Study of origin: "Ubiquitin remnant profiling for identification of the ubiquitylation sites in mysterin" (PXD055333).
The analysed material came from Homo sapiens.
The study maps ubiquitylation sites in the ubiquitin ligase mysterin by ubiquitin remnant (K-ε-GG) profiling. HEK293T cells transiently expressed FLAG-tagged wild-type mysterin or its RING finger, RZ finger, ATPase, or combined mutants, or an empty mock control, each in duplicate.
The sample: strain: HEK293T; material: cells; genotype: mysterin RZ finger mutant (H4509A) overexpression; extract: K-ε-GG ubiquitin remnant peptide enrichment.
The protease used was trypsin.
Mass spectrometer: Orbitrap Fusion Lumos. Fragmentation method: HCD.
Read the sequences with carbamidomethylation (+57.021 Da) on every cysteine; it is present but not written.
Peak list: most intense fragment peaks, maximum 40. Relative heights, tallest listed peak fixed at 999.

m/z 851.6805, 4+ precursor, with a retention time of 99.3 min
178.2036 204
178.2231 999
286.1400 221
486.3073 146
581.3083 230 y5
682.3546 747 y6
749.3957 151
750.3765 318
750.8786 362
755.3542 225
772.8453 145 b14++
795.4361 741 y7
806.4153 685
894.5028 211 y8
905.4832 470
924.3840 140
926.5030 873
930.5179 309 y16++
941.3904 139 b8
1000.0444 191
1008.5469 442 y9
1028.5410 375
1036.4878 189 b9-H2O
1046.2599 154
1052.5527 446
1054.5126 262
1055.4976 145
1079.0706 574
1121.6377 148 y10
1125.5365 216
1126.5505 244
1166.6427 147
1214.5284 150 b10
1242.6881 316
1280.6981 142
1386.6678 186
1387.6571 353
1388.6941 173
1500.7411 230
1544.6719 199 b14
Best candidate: IMDHVEESLCSAATPK(gg)VTQALNVLTTTFGR
ID confidence: probable
Could also be: none close
Molecular formula: C145H239N41O49S2
Explained intensity: 29%
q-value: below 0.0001
Source protein: Integrator complex assembly factor BRAT1 (BRAT1, Q6PJG6)
Position in protein: 198-227